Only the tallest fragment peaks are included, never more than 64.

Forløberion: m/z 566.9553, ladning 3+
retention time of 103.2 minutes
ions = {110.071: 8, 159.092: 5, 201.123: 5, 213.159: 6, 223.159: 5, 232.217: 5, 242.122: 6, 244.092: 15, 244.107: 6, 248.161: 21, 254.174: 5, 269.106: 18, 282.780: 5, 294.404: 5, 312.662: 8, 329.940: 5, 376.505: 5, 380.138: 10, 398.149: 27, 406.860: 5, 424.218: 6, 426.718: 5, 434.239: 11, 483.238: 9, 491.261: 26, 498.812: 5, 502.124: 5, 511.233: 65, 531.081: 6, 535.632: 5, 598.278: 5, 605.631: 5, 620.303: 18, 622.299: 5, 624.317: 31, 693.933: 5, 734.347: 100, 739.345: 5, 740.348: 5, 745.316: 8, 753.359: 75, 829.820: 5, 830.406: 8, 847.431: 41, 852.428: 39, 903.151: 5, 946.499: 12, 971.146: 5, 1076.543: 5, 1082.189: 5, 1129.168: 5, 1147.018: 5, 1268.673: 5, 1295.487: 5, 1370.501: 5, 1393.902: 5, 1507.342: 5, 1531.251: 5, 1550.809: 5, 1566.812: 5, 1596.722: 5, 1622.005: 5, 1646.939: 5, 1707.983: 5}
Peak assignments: 248.161 -> y2 | 434.239 -> y3 | 491.261 -> y4 | 620.303 -> y5 | 734.347 -> y6 | 847.431 -> y7 | 424.218 -> y7(2+) | 946.499 -> y8 | 269.106 -> b2 | 398.149 -> b3 | 511.233 -> b4 | 624.317 -> b5 | 312.662 -> b5(2+) | 753.359 -> b6 | 852.428 -> b7 | 426.718 -> b7(2+) | 830.406 -> y7-NH3 | 380.138 -> b3-H2O | 483.238 -> a4 | 213.159 -> internal-VI | 244.092 -> internal-NE | 244.107 -> internal-GW | 110.071 -> H immonium | 159.092 -> W immonium
Assignment: HMEIIEVINEGWTK (high)
Mods: none; Theoretical neutral mass: 1697.8447 Da; Precursor mass error: -0.4 ppm; Matched intensity: 74%; Backbone bonds with an ion: 11 of 13; Source protein: Alpha-1,4 glucan phosphorylase (PHOA, Q2VA40); Protein positions: 425-438; Taxon: Chlamydomonas reinhardtii; Neutral mass: 1697.844 Da

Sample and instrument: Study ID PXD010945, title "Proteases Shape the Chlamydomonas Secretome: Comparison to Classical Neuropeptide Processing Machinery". The sample originates from Chlamydomonas reinhardtii. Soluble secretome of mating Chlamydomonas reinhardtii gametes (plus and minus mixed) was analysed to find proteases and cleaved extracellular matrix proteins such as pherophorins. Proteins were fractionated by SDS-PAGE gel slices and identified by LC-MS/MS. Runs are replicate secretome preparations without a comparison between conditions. The enzyme used for digestion was trypsin. The instrument in this experiment was Orbitrap Fusion.